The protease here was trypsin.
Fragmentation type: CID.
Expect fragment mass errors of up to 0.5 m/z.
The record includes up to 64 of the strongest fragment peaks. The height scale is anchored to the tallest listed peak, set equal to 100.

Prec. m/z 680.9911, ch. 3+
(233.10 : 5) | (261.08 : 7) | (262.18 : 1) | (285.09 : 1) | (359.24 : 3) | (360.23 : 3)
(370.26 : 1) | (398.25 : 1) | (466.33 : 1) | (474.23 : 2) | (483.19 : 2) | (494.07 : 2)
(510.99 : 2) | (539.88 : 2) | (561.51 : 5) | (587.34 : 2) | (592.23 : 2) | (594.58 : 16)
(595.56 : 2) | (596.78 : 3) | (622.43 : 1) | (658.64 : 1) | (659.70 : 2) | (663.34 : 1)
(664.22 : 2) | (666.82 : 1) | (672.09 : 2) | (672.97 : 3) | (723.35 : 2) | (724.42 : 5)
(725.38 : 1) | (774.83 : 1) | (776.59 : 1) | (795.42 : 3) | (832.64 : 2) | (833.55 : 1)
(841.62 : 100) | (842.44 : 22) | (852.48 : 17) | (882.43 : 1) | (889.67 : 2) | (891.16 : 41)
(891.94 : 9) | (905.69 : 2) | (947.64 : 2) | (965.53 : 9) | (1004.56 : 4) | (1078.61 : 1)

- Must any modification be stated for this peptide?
  No, none to report.

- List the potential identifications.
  {"FIVPIQHEGPAEMMNDGR": 0.99}

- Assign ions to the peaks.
  * 852.48 = y7
* 510.99 = y9(2+)
* 841.62 = y15(2+)
* 561.51 = y15(3+)
* 891.16 = y16(2+)
* 261.08 = b2
* 360.23 = b3
* 1004.56 = b9-NH3
* 233.10 = a2

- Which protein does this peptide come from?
  SseB protein N-terminal domain-containing protein (SAMN02745229_03530, A0A1M6DHJ7, Butyrivibrio fibrisolvens), residues 285 to 302.

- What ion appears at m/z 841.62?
  At m/z 841.62 the ion is y15(2+), which denotes the last 15 residues (PIQHEGPAEMMNDGR), charge 2+.